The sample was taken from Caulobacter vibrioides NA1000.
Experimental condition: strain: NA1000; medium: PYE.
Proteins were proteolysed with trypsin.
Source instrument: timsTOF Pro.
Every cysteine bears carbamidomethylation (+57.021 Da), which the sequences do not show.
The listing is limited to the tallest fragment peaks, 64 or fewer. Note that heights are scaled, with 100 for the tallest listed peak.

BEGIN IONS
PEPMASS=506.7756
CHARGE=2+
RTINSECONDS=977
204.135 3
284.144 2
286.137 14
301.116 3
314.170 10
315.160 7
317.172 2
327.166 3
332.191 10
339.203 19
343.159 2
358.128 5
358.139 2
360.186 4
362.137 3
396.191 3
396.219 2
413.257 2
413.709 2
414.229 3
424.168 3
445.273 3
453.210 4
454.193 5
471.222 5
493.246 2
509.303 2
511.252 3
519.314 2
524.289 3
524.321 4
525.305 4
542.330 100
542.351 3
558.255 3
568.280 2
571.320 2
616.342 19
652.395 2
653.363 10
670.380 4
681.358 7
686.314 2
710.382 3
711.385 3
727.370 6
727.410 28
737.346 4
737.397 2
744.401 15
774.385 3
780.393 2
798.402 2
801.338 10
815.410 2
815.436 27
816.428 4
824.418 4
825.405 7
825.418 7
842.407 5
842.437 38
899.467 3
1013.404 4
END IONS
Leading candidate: GLDGQPIQGK
P(correct): 50%
Competing matches: GLDGQPLQGK 50%
Neutral mass: 1011.537 Da
Fragment annotation, assuming the first:
y2: 204.135
y3: 332.191
y4: 445.273
y5: 542.330
y6: 670.380
y7: 727.410
y8: 842.437
b3: 286.137
b4: 343.159
b5: 471.222
b6: 568.280
b7: 681.358
y5-NH3: 525.305
y6-NH3: 653.363
y7-NH3: 710.382
y8-H2O: 824.418
y8-NH3: 825.405
b5-H2O: 453.210
b5-NH3: 454.193
internal DGQ: 301.116
internal QPI: 339.203